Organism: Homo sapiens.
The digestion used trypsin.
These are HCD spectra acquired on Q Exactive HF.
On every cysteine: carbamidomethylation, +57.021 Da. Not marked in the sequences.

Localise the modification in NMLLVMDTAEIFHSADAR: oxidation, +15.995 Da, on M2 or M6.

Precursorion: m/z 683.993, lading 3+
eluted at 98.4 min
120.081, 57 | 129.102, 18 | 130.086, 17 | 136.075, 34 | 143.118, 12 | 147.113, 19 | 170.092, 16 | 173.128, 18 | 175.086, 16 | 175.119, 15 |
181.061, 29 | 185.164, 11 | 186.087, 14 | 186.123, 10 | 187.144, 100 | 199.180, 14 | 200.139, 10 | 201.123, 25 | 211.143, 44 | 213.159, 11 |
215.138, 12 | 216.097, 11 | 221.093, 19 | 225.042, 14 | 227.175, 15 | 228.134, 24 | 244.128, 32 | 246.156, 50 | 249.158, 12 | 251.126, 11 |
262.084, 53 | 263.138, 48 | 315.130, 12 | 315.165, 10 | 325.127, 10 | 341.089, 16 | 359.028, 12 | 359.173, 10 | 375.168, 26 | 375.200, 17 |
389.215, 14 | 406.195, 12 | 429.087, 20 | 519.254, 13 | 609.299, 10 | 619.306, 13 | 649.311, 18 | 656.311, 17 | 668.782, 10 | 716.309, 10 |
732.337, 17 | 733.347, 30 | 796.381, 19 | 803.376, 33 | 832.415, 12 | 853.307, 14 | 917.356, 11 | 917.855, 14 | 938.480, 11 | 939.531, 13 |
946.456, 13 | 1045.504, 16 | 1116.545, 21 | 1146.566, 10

It is M2, and not M6, that fits b2 at 262.084, b3 at 375.168 and y13 2+ at 732.337. The site is M2, and the peptide is written NM[+15.9949]LLVMDTAEIFHSADAR.

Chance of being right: 99%
Explained peaks:
  175.119 y1
  246.156 y2
  519.254 y5
  656.311 y6
  803.376 y7
  1045.504 y9
  1116.545 y10
  609.299 y11 2+
  732.337 y13 2+
  262.084 b2
  375.168 b3
  251.126 y5-H2O 2+
  120.081 imm F